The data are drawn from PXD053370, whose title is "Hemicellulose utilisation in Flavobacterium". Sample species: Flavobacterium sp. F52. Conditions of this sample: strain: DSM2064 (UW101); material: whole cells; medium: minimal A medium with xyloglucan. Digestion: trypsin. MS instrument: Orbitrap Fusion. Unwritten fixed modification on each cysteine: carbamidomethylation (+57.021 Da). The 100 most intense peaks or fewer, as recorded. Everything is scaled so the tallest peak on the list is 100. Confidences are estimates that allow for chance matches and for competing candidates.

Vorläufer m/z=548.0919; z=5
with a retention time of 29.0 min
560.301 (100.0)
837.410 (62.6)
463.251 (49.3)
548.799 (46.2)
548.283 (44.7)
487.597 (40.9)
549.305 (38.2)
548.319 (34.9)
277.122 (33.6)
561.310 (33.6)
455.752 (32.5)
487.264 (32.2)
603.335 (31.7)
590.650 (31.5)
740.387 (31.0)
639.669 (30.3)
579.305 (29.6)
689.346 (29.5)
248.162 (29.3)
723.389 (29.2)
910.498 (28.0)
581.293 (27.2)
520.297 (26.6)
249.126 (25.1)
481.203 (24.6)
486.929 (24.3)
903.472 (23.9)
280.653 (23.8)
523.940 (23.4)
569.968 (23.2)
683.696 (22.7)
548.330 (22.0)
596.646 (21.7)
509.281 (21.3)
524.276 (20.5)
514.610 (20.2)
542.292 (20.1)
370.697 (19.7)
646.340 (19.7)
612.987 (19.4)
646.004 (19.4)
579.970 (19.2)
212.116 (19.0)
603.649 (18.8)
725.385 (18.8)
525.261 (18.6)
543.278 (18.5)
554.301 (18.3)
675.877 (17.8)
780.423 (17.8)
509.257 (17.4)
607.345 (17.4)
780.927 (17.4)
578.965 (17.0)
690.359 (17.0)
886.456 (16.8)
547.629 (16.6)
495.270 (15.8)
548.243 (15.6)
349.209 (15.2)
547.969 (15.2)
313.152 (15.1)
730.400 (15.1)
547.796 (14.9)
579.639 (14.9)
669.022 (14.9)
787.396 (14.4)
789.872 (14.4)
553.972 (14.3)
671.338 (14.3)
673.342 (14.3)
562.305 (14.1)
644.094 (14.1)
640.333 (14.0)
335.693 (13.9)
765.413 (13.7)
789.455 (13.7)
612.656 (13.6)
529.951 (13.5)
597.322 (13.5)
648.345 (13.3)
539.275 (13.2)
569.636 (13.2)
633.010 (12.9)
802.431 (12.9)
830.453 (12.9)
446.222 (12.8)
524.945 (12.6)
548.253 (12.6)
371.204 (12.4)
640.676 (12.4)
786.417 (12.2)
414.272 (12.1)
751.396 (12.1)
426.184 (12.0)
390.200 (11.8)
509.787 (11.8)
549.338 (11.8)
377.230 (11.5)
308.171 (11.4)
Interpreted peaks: 248.162: y2 +TK; 349.209: y3 +T; 463.251: y4 +N; 560.301: y5 +P; 280.653: y5++; 689.346: y6 +E; 802.431: y7 +I; 903.472: y8 +T; 277.122: b2 +FE; 390.200: b3 +L; 690.359: b6 +GKD; 578.965: b15+++; 446.222: y4-NH3; 542.292: y5-H2O; 543.278: y5-NH3; 671.338: y6-H2O; 886.456: y8-NH3; 249.126: a2; 313.152: internal-PNT; 548.319: internal-PLHVT; 579.305: b15+++ iso1; 579.639: b15+++ iso2; 579.970: b15+++ iso3
Peptide: FELGKDVEFHGKPLHVTIEPNTTK
Confidence: probable
Also possible: none
Elemental formula: C125H194N32O37 | Precursor error: -1.9 ppm | Intensity explained: 27% | Bonds covered: 11 of 23 | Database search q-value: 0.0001